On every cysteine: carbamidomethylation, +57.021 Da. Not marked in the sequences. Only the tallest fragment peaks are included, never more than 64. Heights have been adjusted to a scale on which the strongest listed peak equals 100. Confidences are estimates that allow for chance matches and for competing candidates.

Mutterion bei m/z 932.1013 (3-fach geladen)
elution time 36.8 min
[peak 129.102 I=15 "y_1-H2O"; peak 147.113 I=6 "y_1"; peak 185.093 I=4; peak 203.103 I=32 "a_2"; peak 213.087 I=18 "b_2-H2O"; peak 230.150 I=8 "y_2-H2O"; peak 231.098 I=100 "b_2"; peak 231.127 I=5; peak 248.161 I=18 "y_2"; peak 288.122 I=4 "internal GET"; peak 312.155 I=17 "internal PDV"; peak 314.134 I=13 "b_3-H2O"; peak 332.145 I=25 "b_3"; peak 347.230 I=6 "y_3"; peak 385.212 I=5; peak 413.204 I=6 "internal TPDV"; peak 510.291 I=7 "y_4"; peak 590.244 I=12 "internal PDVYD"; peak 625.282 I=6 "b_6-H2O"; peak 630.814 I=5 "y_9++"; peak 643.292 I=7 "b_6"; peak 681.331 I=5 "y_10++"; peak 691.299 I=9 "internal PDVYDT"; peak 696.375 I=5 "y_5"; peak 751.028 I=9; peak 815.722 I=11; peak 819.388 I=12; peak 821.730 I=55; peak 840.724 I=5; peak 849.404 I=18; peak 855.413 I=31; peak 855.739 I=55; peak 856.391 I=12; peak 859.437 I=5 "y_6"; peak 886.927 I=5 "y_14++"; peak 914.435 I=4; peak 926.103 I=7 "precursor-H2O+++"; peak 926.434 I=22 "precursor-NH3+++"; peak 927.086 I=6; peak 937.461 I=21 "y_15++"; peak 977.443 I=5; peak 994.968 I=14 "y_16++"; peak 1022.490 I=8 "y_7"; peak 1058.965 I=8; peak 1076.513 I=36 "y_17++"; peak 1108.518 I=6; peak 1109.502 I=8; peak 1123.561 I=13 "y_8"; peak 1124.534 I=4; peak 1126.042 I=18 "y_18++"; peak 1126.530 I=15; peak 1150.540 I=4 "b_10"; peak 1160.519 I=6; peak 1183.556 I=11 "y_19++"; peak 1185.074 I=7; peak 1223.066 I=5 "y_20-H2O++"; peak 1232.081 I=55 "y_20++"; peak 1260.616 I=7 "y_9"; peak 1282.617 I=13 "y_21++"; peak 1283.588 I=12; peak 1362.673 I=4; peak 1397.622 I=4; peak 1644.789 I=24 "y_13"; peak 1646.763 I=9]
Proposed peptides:
1. TETPDVYDTKPGETHTYYWYVTK, 99%
PTMs: none | Formula: C129H180N28O42 | Calculated mass: 2793.2810 Da | Precursor error: +0.4 ppm | Intensity explained: 65% | Bonds covered: 19 of 22 | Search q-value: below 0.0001 | Stretches of unproven order: T1-E2, P11-E13

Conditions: Sample from Scophthalmus maximus. Sample conditions: material: liver lipid droplets; time: 48 hours post-injection; treatment: PBS injection (control). Digestion protease: trypsin. The spectra come from Q Exactive HF, and fragmentation was by HCD.